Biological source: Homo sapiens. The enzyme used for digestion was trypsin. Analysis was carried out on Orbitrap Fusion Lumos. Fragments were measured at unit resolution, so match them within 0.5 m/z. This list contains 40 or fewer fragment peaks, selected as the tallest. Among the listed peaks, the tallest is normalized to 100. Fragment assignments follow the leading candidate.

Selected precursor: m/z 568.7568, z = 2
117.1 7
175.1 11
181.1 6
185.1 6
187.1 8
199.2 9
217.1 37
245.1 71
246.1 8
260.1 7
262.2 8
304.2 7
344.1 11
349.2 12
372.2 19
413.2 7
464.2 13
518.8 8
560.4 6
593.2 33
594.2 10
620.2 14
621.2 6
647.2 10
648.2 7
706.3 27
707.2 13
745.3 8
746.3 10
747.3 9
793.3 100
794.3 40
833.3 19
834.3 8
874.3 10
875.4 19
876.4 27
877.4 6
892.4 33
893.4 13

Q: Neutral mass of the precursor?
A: 1135.499 Da, i.e. (m/z − 1.00728) × 2.

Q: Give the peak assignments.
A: 175.1 y1, 262.2 y2, 349.2 y3, 464.2 y4, 593.2 y5, 706.3 y6, 793.3 y7, 892.4 y8, 245.1 b2, 344.1 b3, 875.4 b8, 874.3 y8-H2O, 413.2 b4-H2O, 217.1 a2, 594.2 y5 M+1, 707.2 y6 M+1, 794.3 y7 M+1, 893.4 y8 M+1

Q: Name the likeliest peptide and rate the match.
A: DEVSLEDSSR
Confidence: secure, 99%

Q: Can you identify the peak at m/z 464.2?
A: Identity of m/z 464.2: y4 - the last 4 residues (DSSR), charge 1+.

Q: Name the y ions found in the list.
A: y1, y2, y3, y4, y5, y6, y7 and y8.